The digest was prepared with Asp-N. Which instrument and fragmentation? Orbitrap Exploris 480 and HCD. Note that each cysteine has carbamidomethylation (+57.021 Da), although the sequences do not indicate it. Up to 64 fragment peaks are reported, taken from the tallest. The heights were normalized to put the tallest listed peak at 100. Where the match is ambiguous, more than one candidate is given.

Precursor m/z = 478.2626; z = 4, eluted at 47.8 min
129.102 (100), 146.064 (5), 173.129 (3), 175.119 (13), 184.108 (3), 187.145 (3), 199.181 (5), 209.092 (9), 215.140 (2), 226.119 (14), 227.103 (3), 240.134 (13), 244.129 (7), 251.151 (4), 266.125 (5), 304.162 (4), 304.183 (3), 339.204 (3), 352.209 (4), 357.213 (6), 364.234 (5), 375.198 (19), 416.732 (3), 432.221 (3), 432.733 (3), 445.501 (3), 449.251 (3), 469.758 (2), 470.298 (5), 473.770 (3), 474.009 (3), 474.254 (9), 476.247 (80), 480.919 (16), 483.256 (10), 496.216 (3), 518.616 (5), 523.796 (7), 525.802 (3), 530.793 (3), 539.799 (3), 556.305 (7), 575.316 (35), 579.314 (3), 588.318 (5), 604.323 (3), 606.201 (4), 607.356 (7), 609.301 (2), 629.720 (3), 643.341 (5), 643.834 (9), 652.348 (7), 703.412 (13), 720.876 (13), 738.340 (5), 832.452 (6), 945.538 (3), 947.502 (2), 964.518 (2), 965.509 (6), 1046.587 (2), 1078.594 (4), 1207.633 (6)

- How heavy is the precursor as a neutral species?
  Neutral mass = 4 × (m/z − 1.00728) = 1909.021 Da.

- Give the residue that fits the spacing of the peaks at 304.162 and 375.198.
  The interval measures 71.036 and matches alanine (A), residue mass 71.037.

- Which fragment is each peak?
  175.12 [y1], 187.15 [int TL-CO], 215.14 [int TL], 226.12 [b2-H2O], 227.10 [b2-NH3], 244.13 [b2], 251.15 [int IH], 266.13 [int HQ], 304.16 [y2], 304.18 [b5^2], 339.20 [b3-H2O], 352.21 [y6^2], 357.21 [b3], 364.23 [int IIH], 375.20 [y3], 416.73 [y7^2], 432.73 [b7^2], 470.30 [b4], 474.01 [precursor-NH3^4], 474.25 [b8-H2O^2], 476.25 [y4], 480.92 [y12^3], 483.26 [b8^2], 496.22 [int HQET], 518.62 [y13^3], 523.80 [y9^2], 530.79 [b9-H2O^2], 539.80 [b9^2], 556.31 [y14^3], 575.32 [y5], 579.31 [b15^3], 588.32 [y10^2], 604.32 [b10^2], 607.36 [b5], 643.34 [y11-H2O^2], 643.83 [y11-NH3^2], 652.35 [y11^2], 703.41 [y6], 720.88 [y12^2], 832.45 [y7], 945.54 [y8], 947.50 [b8-H2O], 965.51 [b8], 1046.59 [y9], 1078.59 [b9], 1207.63 [b10]

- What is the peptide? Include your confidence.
  DKIIHQETLEKVTAER
Estimated probability: 0.95

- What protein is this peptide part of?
  Transforming acidic coiled-coil-containing protein 2-like (LOC113498922, A0A7E5W2Z2), residues 385 to 400.

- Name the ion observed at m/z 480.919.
  The ion y12^3 accounts for m/z 480.919: the last 12 residues (HQETLEKVTAER), charge 3+.

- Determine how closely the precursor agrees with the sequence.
  The m/z should be 478.2640 in theory, so the error is -2.9 ppm.